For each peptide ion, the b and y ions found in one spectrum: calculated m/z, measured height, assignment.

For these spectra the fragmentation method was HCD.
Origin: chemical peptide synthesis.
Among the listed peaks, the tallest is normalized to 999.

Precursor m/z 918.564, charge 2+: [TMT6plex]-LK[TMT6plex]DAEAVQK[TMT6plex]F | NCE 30
343.254	190	b1
523.344	350	y2
651.403	310	y3
657.395	50	b8^2
700.512	170	b2
747.440	240	y9^2
750.471	110	y4
815.539	819	b3
821.508	260	y5
836.024	999	b9^2
950.551	80	y6
1015.619	230	b5
1021.588	589	y7
1086.656	170	b6
1136.615	120	y8
1185.724	190	b7
1313.783	160	b8
1493.873	70	y9

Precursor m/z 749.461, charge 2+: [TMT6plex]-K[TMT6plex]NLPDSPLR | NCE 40
175.119	310	y1
288.203	10	y2
385.256	90	y3
472.288	999	y4
513.821	250	b5^2
557.337	80	b6^2
587.315	10	y5
587.428	120	b1
605.863	40	b7^2
662.405	30	b8^2
684.367	80	y6
701.471	200	b2
797.452	50	y7
814.555	130	b3
911.495	50	y8
1026.635	340	b5
1113.667	40	b6

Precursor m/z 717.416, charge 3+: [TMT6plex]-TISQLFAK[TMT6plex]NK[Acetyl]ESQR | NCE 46
175.119	709	y1
303.178	110	y2
331.218	999	b1
390.210	430	y3
444.302	470	b2
519.252	100	y4
531.334	420	b3
616.351	40	y8^2
659.393	609	b4
689.358	90	y5
772.477	270	b5
803.401	100	y6
919.545	100	b6
990.582	60	b7
1160.658	40	y7
1231.696	60	y8
1378.764	30	y9

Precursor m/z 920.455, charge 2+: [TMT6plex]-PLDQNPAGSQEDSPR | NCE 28
272.172	100	y2
359.204	999	y3
440.307	100	b2
474.231	100	y4
555.334	999	b3
683.393	100	b4
797.435	300	b5
1043.475	200	y10
1285.577	200	y12
1481.707	100	b12

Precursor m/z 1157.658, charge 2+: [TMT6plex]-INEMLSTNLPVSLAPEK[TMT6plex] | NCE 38
343.254	160	b1
376.276	340	y1
457.297	110	b2
505.318	30	y2
586.340	330	b3
602.371	999	y3
673.408	320	y4
717.380	350	b4
786.492	70	y5
830.464	250	b5
873.524	140	y6
917.496	140	b6
972.593	20	y7
1018.544	80	b7
1069.646	220	y8
1132.587	280	b8
1182.729	30	y9
1245.671	210	b9
1296.772	10	y10
1397.820	10	y11
1441.792	20	b11
1484.852	20	y12
1528.824	20	b12
1712.945	10	b14

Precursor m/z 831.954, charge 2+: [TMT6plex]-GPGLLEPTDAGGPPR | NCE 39
175.119	70	y1
272.172	50	y2
287.192	320	b1
335.169	10	y7^2
369.224	120	y3
384.244	20	b2
426.246	60	y4
441.266	160	b3
483.267	60	y5
554.305	999	y6
667.434	230	b5
669.331	40	y7
770.379	10	y8
796.477	410	b6
867.432	400	y9
994.577	10	b8
996.474	80	y10
1109.604	230	b9
1180.641	20	b10
1222.643	30	y12
1237.663	30	b11
1279.664	20	y13
1294.684	60	b12
1376.717	80	y14

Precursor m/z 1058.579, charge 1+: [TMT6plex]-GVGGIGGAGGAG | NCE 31
261.119	30	y4
287.192	240	b1
332.156	20	y5
386.260	539	b2
389.178	30	y6
443.282	300	b3
446.199	90	y7
500.303	699	b4
559.283	30	y8
613.387	999	b5
616.305	30	y9
670.409	509	b6
673.326	100	y10
727.430	599	b7
772.395	30	y11
798.467	699	b8
855.489	370	b9
912.510	470	b10
983.547	410	b11